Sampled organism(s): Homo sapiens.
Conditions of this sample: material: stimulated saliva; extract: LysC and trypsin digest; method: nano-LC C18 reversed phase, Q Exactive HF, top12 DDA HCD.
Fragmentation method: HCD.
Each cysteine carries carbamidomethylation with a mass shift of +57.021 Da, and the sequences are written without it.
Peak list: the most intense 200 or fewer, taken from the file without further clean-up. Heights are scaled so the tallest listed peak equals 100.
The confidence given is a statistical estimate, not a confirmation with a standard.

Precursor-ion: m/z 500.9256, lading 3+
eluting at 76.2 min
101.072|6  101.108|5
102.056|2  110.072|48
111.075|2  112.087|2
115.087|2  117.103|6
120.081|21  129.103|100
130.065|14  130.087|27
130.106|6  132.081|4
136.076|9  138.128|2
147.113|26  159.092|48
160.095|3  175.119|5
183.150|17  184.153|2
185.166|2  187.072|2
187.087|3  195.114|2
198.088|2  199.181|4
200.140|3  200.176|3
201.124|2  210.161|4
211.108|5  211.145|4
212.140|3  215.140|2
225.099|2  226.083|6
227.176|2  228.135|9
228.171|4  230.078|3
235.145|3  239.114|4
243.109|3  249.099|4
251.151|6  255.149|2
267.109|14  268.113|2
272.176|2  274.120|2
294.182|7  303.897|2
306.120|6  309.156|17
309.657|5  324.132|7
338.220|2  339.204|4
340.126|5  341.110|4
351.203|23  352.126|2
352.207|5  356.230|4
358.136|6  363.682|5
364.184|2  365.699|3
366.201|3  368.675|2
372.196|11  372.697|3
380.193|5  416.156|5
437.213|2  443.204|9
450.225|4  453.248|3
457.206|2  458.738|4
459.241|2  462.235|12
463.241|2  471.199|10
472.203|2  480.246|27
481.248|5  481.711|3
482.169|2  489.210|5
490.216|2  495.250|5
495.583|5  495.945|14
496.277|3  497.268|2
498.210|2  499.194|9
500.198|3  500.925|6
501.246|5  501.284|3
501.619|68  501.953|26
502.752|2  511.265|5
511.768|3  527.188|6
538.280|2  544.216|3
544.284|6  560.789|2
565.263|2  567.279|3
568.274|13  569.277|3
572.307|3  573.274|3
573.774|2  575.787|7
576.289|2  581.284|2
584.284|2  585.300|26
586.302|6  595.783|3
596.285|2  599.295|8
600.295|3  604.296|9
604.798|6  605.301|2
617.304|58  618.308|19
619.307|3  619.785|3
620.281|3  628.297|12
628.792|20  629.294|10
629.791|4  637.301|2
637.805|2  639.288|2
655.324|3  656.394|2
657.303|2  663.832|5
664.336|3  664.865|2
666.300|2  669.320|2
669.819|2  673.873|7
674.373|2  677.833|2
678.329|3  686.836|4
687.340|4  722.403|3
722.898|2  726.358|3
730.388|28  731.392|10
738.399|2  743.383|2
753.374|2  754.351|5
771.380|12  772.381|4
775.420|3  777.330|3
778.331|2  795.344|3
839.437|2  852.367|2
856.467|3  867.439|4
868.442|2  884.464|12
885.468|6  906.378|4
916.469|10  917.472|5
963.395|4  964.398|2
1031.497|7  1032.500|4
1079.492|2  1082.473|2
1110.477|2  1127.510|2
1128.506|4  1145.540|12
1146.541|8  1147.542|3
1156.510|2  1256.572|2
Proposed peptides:
* KVQNDWLHEGFK [99%]
PTMs: none
Elemental formula: C69H101N19O19
Theoretical neutral mass: 1499.7521 Da
Precursor mass error: +1.9 ppm
Share of listed intensity explained: 70%
Bonds covered: 11 of 11
Protein's organism: Homo sapiens
Stretches of unproven order: none
Fragment annotation:
* 129.103 = y1-H2O
* 617.304 = y5
* 110.072 = imm. H
* 159.092 = imm. W
* 730.388 = y6
* 130.087 = y1-NH3
* 480.246 = y4
* 147.113 = y1
* 585.300 = b5
* 351.203 = y3
* 120.081 = imm. F
* 628.792 = y10-NH3++
* 618.308 = y5 M+1
* 309.156 = y5++
* 267.109 = int(HE)
* 568.274 = b5-NH3
* 628.297 = y10-H2O++
* 1145.540 = y9
* 462.235 = y4-H2O
* 884.464 = b7
* 771.380 = b6
* 731.392 = y6 M+1
* 916.469 = y7
* 471.199 = int(HEGF)
* 629.294 = y10-NH3++ M+1
* 228.135 = int(VQ)
* 604.296 = b10++
* 1146.541 = y9 M+1
* 599.295 = y5-H2O
* 1031.497 = y8
* 294.182 = y2
* 324.132 = int(HEG)
* 575.787 = b9++
* 500.925 = prec+++
* 604.798 = b10++ M+1
* 885.468 = b7 M+1
* 586.302 = b5 M+1
* 251.151 = int(LH)
* 101.072 = imm. Q
* 130.106 = y1-H2O M+1
* 358.136 = int(QND)
* 306.120 = int(HEG-H2O)
* 481.248 = y4 M+1
* 309.657 = y5++ M+1
* 754.351 = b6-NH3
* 511.265 = b8++
* 495.250 = prec-NH3+++
* 917.472 = y7 M+1
* 495.583 = prec-NH3+++ M+1
* 101.108 = a1
* 416.156 = int(NDW)
* 352.207 = y3 M+1
* 380.193 = int(LHE)
* 239.114 = int(HE-CO)
* 629.791 = y10-NH3++ M+2
* 228.171 = b2
* 686.836 = y11++
* 210.161 = b2-H2O
* 1032.500 = y8 M+1
* 1128.506 = y9-NH3
* 458.738 = y7++
* 867.439 = b7-NH3
* 356.230 = b3
* 687.340 = y11++ M+1
* 249.099 = int(HE-H2O)
* 339.204 = b3-NH3
* 211.145 = b2-NH3
* 450.225 = y7-NH3++
* 772.381 = b6 M+1
* 365.699 = y6++
* 453.248 = b4-NH3
* 243.109 = int(QN)
* 856.467 = a7
* 595.783 = b10-NH3++
* 600.295 = y5-H2O M+1
* 511.768 = b8++ M+1
* 544.216 = int(QNDW)
* 200.140 = int(VQ-CO)
* 200.176 = a2
* 619.307 = y5 M+2
* 160.095 = imm. W M+1
* 230.078 = int(ND)
* 569.277 = b5-NH3 M+1
* 678.329 = y11-NH3++
* 366.201 = y6++ M+1
* 573.274 = y9++
* 1147.542 = y9 M+2
* 576.289 = b9++ M+1
* 743.383 = a6
* 472.203 = int(HEGF) M+1
* 605.301 = b10++ M+2
* 338.220 = b3-H2O
* 637.301 = y10++
* 457.206 = int(VQND)
* 111.075 = imm. H M+1
* 463.241 = y4-H2O M+1
* 459.241 = y7++ M+1
* 573.774 = y9++ M+1
* 669.320 = b11-NH3++
* 677.833 = b11++
* 868.442 = b7-NH3 M+1
* 102.056 = imm. E
* 437.213 = int(LHEG)
* 187.072 = int(EG)
* 753.374 = b6-H2O
* 596.285 = b10-NH3++ M+1
* 637.805 = y10++ M+1
* 669.819 = b11-NH3++ M+1
* 502.752 = b8-NH3++
* 268.113 = int(HE) M+1
* 1256.572 = y10-NH3